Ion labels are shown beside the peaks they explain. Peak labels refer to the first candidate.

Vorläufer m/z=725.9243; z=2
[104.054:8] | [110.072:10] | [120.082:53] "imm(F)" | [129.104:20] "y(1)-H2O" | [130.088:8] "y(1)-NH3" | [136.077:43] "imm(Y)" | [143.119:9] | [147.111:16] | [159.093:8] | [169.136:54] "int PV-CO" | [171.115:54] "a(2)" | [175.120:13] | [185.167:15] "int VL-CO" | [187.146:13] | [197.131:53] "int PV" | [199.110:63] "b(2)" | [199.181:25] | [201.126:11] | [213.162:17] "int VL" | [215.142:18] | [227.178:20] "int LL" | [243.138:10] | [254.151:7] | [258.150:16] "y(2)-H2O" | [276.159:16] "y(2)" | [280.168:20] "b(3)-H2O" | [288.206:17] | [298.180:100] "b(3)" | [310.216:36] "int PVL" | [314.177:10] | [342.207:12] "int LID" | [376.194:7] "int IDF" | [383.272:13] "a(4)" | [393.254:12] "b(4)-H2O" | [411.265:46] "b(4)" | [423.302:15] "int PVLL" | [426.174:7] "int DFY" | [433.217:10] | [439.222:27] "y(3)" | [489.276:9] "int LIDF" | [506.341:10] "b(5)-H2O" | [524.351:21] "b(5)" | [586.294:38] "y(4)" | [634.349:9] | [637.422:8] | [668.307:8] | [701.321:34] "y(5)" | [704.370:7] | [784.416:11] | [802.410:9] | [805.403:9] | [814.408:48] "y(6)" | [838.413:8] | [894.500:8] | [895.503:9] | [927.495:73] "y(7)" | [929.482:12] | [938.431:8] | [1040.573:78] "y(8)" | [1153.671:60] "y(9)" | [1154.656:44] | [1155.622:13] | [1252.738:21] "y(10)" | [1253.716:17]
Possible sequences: {"TPVLLLIDFYEK": "99%"}
Modifications: none
Elemental formula: C71H111N13O19
Theoretical neutral mass: 1449.8119 Da
Error: +15.2 ppm
Explained intensity: 75%
Backbone bonds with an ion: 9 of 11
Protein's organism: Homo sapiens
Observed mass: 1449.834 Da
Termini: one end was not made by the enzyme

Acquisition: The sample was obtained from Homo sapiens. Conditions of this sample: strain: HK-2; material: cells. The digest was prepared with trypsin. Fragment spectra were generated by HCD and measured on Q Exactive.